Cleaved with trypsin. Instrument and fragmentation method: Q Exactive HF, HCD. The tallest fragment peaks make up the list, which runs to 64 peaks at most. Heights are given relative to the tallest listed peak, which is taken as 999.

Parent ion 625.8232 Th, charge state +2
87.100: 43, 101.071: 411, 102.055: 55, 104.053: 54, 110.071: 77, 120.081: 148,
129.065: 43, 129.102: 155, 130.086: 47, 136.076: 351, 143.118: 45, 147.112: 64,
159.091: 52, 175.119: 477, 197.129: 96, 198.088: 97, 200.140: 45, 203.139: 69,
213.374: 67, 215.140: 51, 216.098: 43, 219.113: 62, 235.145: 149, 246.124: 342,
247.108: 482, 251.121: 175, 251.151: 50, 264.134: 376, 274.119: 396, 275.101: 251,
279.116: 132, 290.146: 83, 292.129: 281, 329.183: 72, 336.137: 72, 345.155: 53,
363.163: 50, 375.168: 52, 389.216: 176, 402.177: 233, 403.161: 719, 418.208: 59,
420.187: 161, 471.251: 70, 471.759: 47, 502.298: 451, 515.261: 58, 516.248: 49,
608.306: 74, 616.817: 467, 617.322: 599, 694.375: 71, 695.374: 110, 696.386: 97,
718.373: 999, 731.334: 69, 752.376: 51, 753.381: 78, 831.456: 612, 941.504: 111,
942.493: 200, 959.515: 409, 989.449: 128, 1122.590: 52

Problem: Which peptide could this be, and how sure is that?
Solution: QYQITDIVDR
Probability: 0.99
Other candidates: n/a

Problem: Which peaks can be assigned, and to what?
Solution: 101.071 a1; 136.076 immonium Y; 175.119 y1; 197.129 IT-H2O internal; 215.140 IT internal; 264.134 a2; 274.119 b2-H2O; 275.101 b2-NH3; 290.146 y2; 292.129 b2; 389.216 y3; 402.177 b3-H2O; 403.161 b3-NH3; 420.187 b3; 471.251 y8-H2O++; 502.298 y4; 515.261 b4-H2O; 516.248 b4-NH3; 616.817 precursor-H2O++; 617.322 y5; 718.373 y6; 731.334 b6-H2O; 831.456 y7; 941.504 y8-H2O; 942.493 y8-NH3; 959.515 y8

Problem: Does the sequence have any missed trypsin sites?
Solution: Missed cleavages: none.